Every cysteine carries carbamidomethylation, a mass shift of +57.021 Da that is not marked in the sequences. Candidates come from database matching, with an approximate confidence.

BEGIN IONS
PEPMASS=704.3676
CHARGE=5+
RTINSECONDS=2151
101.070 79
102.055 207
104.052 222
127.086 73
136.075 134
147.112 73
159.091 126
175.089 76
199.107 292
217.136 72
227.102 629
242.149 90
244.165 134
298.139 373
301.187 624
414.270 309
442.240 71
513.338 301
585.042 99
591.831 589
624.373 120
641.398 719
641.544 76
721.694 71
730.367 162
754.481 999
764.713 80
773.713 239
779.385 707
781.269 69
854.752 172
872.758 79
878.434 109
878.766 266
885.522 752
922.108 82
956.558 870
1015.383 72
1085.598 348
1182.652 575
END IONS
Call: GIRDNERSGRARVHVSEEGTEPEAMLQVLGPK
ID confidence: good
Mods: none
Chemical formula: C146H245N49O50S
Monoisotopic mass: 3516.7856 Da
Matched intensity: 87%
Marked peaks: 101.070: immonium Q | 102.055: immonium E | 104.052: immonium M | 147.112: y1 | 199.107: internal-EP-CO | 227.102: internal-EP | 242.149: internal-LQ | 244.165: y2 | 298.139: internal-PEA | 301.187: y3 | 414.270: y4 | 442.240: b4 | 513.338: y5 | 591.831: y11++ | 624.373: y6-NH3 | 641.398: y6 | 754.481: y7 | 779.385: b21+++ | 854.752: b23+++ | 878.434: b24+++ | 878.766: b24+++ isotope | 885.522: y8 | 922.108: b25+++ | 956.558: y9 | 1085.598: y10 | 1182.652: y11

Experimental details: Species sampled: Homo sapiens. Cleavage enzyme: trypsin. The technique used to fragment the peptides was HCD.